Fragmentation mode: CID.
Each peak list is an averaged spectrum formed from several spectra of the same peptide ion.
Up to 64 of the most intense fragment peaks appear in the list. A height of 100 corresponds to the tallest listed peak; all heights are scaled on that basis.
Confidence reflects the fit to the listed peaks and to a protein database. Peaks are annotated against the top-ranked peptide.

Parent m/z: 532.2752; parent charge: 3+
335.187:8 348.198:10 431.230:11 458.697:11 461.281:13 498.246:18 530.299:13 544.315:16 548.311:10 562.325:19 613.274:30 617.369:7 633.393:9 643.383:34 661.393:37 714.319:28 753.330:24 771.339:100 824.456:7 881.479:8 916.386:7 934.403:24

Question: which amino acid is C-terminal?
That is lysine (K).

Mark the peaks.
771.339 y7
661.393 b6
643.383 b6-H2O
613.274 y5
714.319 y6
934.403 y8
753.330 y7-H2O
562.325 b5
498.246 y4
544.315 b5-H2O
461.281 b4
458.697 y8-H2O²⁺
548.311 internal PHLTV
348.198 b3
633.393 a6
881.479 b8
335.187 y3
824.456 b7
916.386 y8-H2O

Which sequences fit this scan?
{"LPHLTVYGTDYSTK": "99%"}

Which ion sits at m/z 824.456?
m/z 824.456 is b7: the first 7 residues (LPHLTVY), charge 1+.